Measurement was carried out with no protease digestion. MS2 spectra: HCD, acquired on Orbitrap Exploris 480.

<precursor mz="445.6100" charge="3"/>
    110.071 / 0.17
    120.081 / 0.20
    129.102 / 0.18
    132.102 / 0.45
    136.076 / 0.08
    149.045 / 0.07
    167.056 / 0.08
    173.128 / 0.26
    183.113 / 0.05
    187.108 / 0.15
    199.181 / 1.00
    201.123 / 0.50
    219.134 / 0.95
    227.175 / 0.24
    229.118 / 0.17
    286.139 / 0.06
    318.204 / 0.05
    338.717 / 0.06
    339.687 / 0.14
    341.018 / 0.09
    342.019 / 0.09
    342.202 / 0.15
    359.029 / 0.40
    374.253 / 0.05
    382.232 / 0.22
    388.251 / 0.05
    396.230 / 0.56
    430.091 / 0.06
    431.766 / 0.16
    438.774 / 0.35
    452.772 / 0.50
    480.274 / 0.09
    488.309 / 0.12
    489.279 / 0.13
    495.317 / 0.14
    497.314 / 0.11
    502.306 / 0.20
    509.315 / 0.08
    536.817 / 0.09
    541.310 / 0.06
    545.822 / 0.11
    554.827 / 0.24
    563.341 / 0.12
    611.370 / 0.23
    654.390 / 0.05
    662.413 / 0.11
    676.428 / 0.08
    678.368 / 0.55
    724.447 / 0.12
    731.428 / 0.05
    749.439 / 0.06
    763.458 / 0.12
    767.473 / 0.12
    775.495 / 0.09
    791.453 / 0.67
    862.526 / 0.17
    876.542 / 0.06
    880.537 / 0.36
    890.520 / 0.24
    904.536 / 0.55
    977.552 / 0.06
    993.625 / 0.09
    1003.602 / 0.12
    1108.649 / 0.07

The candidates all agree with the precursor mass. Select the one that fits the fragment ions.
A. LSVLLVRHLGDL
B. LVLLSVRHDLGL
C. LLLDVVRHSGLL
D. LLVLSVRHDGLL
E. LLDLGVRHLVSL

The answer is E, LLDLGVRHLVSL.

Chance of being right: 99%
Assignments: [(132.10, "y1"), (219.13, "y2"), (318.20, "y3"), (724.45, "y6"), (880.54, "y8"), (993.63, "y9"), (497.31, "y9++"), (1108.65, "y10"), (554.83, "y10++"), (227.18, "b2"), (342.20, "b3"), (611.37, "b6"), (767.47, "b7"), (904.54, "b8"), (452.77, "b8++"), (509.32, "b9++"), (201.12, "y2-H2O"), (862.53, "y8-H2O"), (431.77, "y8-H2O++"), (488.31, "y9-H2O++"), (545.82, "y10-H2O++"), (199.18, "a2"), (876.54, "a8"), (187.11, "int VS"), (229.12, "int LD"), (286.14, "int DLG"), (110.07, "imm H")]